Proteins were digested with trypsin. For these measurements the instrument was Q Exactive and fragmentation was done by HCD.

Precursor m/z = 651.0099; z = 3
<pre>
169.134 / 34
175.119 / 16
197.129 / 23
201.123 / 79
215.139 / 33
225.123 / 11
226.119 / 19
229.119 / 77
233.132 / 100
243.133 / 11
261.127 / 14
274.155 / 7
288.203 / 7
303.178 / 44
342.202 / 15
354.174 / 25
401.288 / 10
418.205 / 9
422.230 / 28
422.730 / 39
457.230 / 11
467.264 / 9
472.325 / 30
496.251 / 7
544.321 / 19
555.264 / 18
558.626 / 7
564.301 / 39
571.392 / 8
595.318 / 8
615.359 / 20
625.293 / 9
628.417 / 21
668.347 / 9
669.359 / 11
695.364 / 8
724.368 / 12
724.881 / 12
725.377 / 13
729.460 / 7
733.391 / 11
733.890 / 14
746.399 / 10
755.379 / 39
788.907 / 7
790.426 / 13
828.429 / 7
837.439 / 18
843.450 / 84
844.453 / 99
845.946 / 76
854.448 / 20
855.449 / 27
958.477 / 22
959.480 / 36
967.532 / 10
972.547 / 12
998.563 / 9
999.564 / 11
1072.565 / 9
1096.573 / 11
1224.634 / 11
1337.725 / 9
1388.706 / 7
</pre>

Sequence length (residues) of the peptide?
The peptide is 16 residues long.

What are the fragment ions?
{"175.119": "y1", "303.178": "y2", "418.205": "y3", "555.264": "y4", "668.347": "y5", "755.379": "y6", "854.448": "y7", "967.532": "y8", "1096.573": "y9", "1224.634": "y10", "1337.725": "y11", "669.359": "y11^2", "733.391": "y12^2", "845.946": "y14^2", "564.301": "y14^3", "261.127": "b2", "724.881": "y12-NH3^2", "788.907": "y13-NH3^2", "197.129": "b2-CH4SO", "233.132": "a2", "342.202": "int ELV", "354.174": "int PQQ", "467.264": "int LPQQ", "595.318": "int PQQLQ", "724.368": "int PQQLQE", "725.377": "y12-NH3^2 M+1", "733.890": "y12^2 M+1"}

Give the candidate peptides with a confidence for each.
M[Oxidation]LPQQLQELVSLHDQR
Reliability: confident